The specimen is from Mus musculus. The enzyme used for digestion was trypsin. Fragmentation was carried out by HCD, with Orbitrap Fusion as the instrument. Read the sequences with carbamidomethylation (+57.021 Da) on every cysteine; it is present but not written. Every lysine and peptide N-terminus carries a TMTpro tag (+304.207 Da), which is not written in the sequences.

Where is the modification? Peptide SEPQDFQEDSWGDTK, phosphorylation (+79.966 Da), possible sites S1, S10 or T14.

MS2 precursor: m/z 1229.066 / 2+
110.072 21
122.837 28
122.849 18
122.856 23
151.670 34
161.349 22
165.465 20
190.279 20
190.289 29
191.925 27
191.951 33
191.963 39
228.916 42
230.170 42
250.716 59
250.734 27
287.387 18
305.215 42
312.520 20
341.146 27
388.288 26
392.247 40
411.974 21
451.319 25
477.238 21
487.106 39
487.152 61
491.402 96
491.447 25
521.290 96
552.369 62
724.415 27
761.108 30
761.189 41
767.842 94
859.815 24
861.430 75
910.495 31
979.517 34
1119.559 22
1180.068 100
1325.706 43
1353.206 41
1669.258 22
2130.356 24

Checked against y2 at 552.369, y4 at 724.415 and y5 at 910.495: S10 fits, no fit for T14. When tested against b1 at 392.247, b2 at 521.290 and b5 at 861.430, the placement at S10 holds and the placement at S1 does not. The modification is on S10: SEPQDFQEDS(ph)WGDTK.

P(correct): 0.99
What each peak is: 305.215 cleaved tag | 341.146 int. PQD | 392.247 b1 | 451.319 y1 | 521.290 b2 | 552.369 y2 | 724.415 y4 | 861.430 b5 | 910.495 y5 | 979.517 y6-H3PO4 | 1180.068 parent-H3PO4^2